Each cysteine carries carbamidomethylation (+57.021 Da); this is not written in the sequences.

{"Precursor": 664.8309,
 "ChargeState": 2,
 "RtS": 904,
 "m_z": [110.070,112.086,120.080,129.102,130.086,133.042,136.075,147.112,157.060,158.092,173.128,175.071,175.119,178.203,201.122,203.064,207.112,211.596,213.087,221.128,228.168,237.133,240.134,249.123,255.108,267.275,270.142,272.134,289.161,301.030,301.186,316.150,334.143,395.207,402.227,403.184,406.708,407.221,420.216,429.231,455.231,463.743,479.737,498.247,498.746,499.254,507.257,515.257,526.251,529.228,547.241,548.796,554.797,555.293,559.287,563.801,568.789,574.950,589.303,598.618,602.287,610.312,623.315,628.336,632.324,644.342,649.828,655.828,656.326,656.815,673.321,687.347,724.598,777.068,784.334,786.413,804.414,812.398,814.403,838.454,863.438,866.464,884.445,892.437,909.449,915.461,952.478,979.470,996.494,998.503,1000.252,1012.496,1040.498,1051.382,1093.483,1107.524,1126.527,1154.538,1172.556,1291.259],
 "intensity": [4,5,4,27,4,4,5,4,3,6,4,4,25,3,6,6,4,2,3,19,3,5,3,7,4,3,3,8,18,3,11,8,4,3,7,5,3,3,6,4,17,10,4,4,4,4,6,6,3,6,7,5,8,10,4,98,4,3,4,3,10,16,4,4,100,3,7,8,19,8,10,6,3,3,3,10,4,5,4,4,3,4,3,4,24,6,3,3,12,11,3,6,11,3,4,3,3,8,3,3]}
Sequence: SDLSPRASPENR
Reliability: 99%
PTMs: none | Observed mass: 1327.647 Da | Residues whose order the peaks leave open: S1-D2, P5-R6, P9-E10
Assigned peaks: 563.801 (y10²⁺), 175.119 (y1), 909.449 (y8-NH3), 289.161 (y2), 455.231 (y8-NH3²⁺), 1040.498 (b10), 673.321 (y6), 463.743 (y8²⁺), 602.287 (y5), 555.293 (y10-NH3²⁺), 786.413 (a8), 554.797 (y10-H2O²⁺), 1154.538 (b11), 655.828 (p-H2O²⁺), 316.150 (b3), 272.134 (y2-NH3), 515.257 (y4), 203.064 (b2), 507.257 (y9²⁺), 158.092 (y1-NH3), 201.122 (int(LS)), 812.398 (y7-NH3), 112.086 (imm R-NH3), 403.184 (b4), 498.746 (y9-NH3²⁺), 814.403 (b8), 173.128 (int(LS-CO)), 175.071 (a2)

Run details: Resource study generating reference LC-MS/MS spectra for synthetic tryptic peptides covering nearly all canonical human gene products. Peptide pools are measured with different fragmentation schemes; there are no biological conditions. Conditions of this sample: run type: standard. Fragmentation = HCD. Sample: chemically synthesised peptides.